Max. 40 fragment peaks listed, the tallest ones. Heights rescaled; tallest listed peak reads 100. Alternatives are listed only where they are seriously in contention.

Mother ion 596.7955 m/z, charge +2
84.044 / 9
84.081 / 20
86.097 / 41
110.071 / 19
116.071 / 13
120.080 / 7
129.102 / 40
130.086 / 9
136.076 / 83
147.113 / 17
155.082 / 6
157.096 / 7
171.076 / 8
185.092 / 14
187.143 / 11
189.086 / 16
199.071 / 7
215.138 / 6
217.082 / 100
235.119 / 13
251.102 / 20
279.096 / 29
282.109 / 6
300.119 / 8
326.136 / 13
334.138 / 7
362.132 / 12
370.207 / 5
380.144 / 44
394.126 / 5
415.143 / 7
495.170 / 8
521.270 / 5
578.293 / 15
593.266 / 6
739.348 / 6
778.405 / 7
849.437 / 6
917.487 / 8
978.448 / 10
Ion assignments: 147.11 y1 +K | 978.45 y10 | 215.14 b2 +IT | 129.10 y1-H2O | 130.09 y1-NH3 | 187.14 a2 | 84.08 K-NH3 immonium | 86.10 L/I immonium
Sequences that fit:
1) ITSSDGLGMSPK, tentative

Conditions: Organism(s): Maribacter sp. MAR_2009_72. Conditions of this sample: strain: MAR_2009_72 (DSM 29384); material: cells; medium: HaHa_100V with 0.3 g/L casamino acids; treatment: galactose; dose: 2 g/L; time: harvest at OD600 0.25. The peptides come from proteins digested with trypsin. How were the spectra acquired? On Q Exactive HF, using HCD.